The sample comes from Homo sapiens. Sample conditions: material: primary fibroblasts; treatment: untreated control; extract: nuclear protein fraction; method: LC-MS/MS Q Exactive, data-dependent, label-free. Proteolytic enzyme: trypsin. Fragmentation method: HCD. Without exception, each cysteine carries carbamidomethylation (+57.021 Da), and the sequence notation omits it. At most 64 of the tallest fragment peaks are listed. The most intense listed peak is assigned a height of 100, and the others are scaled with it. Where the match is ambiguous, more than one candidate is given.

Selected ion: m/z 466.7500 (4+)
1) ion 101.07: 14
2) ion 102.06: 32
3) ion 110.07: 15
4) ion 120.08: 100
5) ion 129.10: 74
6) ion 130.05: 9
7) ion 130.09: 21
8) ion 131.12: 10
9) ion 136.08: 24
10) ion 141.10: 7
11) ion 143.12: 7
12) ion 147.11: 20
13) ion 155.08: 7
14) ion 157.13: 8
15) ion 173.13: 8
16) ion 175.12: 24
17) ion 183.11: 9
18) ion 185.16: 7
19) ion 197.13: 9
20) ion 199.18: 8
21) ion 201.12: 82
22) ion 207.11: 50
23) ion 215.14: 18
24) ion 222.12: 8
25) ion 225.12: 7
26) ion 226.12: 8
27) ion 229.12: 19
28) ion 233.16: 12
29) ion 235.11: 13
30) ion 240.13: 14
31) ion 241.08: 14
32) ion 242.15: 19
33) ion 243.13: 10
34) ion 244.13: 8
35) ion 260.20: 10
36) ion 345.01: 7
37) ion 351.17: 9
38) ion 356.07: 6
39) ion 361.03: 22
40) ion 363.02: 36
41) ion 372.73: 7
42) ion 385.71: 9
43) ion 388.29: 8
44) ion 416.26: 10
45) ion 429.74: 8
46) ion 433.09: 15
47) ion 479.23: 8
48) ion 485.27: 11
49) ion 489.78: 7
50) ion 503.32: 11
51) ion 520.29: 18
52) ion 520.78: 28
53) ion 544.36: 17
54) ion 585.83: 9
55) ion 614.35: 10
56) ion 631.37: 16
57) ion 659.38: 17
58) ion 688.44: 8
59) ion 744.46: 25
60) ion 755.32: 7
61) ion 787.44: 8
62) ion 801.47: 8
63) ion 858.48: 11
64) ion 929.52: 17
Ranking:
- EKQEEELSFLQDKLK 99%
Mods: none
Formula: C82H134N20O29
Monoisotopic mass: 1862.9626 Da
Precursor error: +4.5 ppm
Neutral mass: 1862.971 Da
Order not fixed by the main ion series: E1-L7, S8-F9
Identified fragments: 120.08 -> immonium F; 129.10 -> y1-H2O; 102.06 -> a1; 744.46 -> y6; 130.09 -> y1-NH3; 147.11 -> y1; 631.37 -> y5; 101.07 -> immonium Q; 240.13 -> b2-H2O; 503.32 -> y4; 485.27 -> internal LQDK; 260.20 -> y2; 614.35 -> y5-NH3; 388.29 -> y3; 372.73 -> y6(2+); 489.78 -> y8(2+); 755.32 -> b6-H2O